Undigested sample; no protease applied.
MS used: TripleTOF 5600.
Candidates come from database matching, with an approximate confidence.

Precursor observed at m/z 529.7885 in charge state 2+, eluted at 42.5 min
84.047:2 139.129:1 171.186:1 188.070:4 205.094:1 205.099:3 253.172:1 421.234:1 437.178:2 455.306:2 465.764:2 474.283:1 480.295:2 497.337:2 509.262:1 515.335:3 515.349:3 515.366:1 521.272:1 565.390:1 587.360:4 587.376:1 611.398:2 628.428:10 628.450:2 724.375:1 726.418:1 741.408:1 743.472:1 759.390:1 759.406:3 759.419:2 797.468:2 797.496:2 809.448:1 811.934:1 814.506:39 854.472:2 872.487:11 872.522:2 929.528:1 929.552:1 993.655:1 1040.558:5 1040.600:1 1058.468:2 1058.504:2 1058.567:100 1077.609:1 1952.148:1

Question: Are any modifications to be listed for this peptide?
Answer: No modification to report.

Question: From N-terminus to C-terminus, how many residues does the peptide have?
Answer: Residues: 8.

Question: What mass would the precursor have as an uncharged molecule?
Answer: First m/z − 1.00728, then × 2: 1057.562 Da.

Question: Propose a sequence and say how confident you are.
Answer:
  EDARIRLW 99%

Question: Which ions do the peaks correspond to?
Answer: 205.099 (y1), 474.283 (y3), 521.272 (prec-NH3^2+), 587.360 (y4), 724.375 (b6-NH3), 741.408 (b6), 743.472 (y5), 797.468 (y6-NH3), 814.506 (y6), 854.472 (b7), 929.528 (y7)

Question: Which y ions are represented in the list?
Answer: y1, y3, y4, y5, y6 and y7.

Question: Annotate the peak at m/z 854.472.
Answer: The peak at m/z 854.472 is the ion b7, which here means the first 7 residues (EDARIRL), charge 1+.